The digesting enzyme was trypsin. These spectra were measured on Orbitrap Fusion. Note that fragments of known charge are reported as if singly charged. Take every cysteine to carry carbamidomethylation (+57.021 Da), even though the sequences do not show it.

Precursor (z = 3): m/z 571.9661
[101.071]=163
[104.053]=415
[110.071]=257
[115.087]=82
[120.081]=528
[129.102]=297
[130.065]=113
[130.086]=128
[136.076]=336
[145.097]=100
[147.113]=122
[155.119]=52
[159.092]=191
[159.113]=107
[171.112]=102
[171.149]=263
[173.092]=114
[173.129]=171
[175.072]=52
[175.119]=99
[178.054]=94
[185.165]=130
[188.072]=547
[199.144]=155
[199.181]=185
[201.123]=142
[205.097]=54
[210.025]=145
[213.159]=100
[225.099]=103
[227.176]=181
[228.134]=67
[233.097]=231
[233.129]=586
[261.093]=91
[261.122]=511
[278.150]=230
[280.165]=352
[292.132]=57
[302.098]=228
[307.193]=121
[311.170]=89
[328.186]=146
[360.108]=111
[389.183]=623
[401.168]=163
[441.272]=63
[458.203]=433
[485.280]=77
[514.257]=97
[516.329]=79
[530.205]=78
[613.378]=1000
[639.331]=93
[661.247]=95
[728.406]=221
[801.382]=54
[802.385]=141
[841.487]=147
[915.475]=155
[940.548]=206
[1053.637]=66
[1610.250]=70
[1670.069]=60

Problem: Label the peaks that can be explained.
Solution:
  104.053 immonium M
  129.102 y1-H2O
  130.086 y1-NH3
  147.113 y1
  233.097 a2
  261.093 b2
  302.098 internal DDA
  307.193 y5 2+
  311.170 internal PVN
  328.186 internal VLD
  401.168 internal DDAV
  441.272 internal IVLD
  516.329 y4
  613.378 y5
  661.247 b6
  728.406 y6
  841.487 y7
  940.548 y8
  1053.637 y9

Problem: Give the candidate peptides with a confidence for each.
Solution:
* MEDDAVIVLDPVNRK, firm, 99%

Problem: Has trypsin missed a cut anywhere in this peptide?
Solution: Count: 1. Location: after R14.